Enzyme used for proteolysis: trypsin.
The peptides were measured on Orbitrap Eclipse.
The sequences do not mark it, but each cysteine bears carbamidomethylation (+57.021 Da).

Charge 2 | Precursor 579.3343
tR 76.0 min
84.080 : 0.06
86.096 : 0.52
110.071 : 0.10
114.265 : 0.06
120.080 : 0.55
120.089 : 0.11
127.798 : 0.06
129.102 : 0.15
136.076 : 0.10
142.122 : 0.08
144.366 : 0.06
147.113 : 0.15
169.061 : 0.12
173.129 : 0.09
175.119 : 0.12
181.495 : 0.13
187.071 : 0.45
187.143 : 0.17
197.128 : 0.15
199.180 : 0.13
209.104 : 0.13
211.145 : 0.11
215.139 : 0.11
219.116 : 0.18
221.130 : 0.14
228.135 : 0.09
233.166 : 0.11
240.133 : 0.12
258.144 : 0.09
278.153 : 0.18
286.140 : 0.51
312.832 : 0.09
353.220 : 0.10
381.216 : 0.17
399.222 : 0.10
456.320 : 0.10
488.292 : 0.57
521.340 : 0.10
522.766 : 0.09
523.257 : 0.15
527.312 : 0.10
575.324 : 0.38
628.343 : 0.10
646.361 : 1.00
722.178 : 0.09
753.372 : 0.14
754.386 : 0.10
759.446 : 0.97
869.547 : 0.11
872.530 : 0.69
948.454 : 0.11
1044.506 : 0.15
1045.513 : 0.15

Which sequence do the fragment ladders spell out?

Neutral mass 1156.654 Da (precursor m/z 579.3343, 2+).

The y ladder begins at 19.018 (water plus a proton) and is read from the C-terminus:
y1 147.113: +128.095 = K
y2 278.153: +131.040 = M
y4 488.292: +210.139 = a gap, perhaps L/I + P
y5 575.324: +87.032 = S
y6 646.361: +71.037 = A
y7 759.446: +113.085 = L/I
y8 872.530: +113.084 = L/I
Subtracting the last y ion from MH+: 285.13 = a gap, perhaps E + R, or V + W

Stepping through the b ions from the N-terminus, beginning from a proton (1.007):
b? 187.071: +186.064 = a gap, perhaps W, or A + D, or E + G
b? 286.140: +99.069 = V
b? 399.222: +113.082 = L/I

The steps fix (186.064 Da)VLLAS(210.139 Da)MK, where a mass stands for residues that they leave open. Any L could be I.

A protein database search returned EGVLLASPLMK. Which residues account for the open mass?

186.064: EG, 186.064 by calculation
210.139: PL, 210.137 by calculation
The peptide's calculated mass is 1156.653 Da.

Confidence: near certain, 99%
Peaks accounted for: 84.080: immonium K-NH3 | 86.096: immonium L/I | 129.102: y1-H2O | 147.113: y1 | 169.061: b2-H2O | 187.071: b2 | 211.145: int(PL) | 258.144: a3 | 278.153: y2 | 286.140: b3 | 381.216: b4-H2O | 399.222: b4 | 488.292: y4 | 575.324: y5 | 646.361: y6 | 759.446: y7 | 872.530: y8